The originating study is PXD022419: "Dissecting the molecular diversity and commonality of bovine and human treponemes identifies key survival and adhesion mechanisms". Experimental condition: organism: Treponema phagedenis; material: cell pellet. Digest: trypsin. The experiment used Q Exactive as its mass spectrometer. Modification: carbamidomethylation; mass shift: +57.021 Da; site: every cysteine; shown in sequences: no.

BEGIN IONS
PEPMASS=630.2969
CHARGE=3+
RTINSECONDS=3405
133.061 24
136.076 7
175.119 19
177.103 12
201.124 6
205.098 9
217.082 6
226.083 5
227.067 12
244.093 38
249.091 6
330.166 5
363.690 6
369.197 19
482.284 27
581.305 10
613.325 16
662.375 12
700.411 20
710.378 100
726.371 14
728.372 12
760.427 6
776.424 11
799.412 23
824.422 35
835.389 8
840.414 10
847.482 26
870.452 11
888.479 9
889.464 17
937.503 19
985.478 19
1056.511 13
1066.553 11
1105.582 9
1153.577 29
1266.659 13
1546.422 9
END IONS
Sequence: DQMTM[Oxidation]LSEINPMLGHR
Certainty: tentative
Also possible: DQM[Oxidation]TMLSEINPMLGHR (doubtful)
Same sequence; the site is what is uncertain.
Observed mass: 1887.869 Da
Peak labels under the best match: 710.378: y6, 244.093: b2, 824.422: y7, 1153.577: y10, 482.284: y4, 937.503: y8, 369.197: y3, 175.119: y1, 613.325: y5, 1266.659: y11, 227.067: b2-NH3, 1066.553: y9, 217.082: int(SE), 201.124: int(LS), 249.091: int(TM[Oxidation]), 330.166: int(LSE), 226.083: b2-H2O
Probably co-isolated: GFADAAFATFSR, charge 2, m/z 630.81; its peaks: 205.098: b2, 581.305: y5, 728.372: y6, 799.412: y7, 870.452: y8, 985.478: y9, 1056.511: y10